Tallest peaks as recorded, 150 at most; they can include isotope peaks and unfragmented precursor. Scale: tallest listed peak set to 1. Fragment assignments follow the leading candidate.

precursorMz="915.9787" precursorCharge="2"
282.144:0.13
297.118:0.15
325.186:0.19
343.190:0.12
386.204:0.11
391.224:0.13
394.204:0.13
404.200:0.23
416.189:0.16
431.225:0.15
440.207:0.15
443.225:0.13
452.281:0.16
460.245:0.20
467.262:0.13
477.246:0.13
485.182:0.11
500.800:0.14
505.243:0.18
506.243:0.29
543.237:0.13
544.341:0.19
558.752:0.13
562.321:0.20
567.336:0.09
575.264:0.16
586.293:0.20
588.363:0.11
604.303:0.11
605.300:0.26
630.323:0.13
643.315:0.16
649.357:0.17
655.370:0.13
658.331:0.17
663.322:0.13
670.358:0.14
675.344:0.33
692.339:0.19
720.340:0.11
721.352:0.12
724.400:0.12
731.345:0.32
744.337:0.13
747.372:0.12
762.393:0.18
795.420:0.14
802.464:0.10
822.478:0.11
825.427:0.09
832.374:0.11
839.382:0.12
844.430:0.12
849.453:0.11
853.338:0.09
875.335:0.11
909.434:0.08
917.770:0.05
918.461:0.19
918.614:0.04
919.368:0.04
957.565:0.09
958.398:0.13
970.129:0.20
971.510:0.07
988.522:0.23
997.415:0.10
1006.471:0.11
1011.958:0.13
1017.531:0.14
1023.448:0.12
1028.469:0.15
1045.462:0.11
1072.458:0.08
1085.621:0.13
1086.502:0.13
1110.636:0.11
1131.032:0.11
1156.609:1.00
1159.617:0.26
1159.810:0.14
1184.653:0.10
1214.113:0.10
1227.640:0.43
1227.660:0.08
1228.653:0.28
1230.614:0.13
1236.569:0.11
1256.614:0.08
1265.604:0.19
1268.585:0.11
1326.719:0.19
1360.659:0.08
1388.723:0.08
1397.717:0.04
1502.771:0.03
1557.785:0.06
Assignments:
988.522	y8+
1156.609	y10+
1227.660	y11+
1326.719	y12+
505.243	b5+
604.303	b6+
675.344	b7+
971.510	b10+
586.293	b6-H2O+
658.331	b7-NH3+
825.427	b9-H2O+
477.246	a5+
Proposed sequence: AFTGQVAPAQVLEALC[Carbamidomethyl]R
ID confidence: 0.90
Close rivals: -
Precursor error: -1.6 ppm; Intensity explained: 19%; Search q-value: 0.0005; Observed mass: 1829.943 Da; Order not shown by the fragments: A1-Q5, P8-A9, V11-R17

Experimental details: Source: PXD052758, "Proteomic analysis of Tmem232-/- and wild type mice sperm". This sample is of Mus musculus origin. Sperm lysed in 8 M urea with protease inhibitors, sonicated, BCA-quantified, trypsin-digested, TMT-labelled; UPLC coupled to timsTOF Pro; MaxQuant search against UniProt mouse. Recorded for this sample: material: sperm from caudal epididymis; time: 8 weeks old; multiplexed genotypes: Tmem232 knockout and wild type. The protease used was trypsin. Instrument used: timsTOF Pro. The software merged each recognised isotope cluster into one peak at charge 1.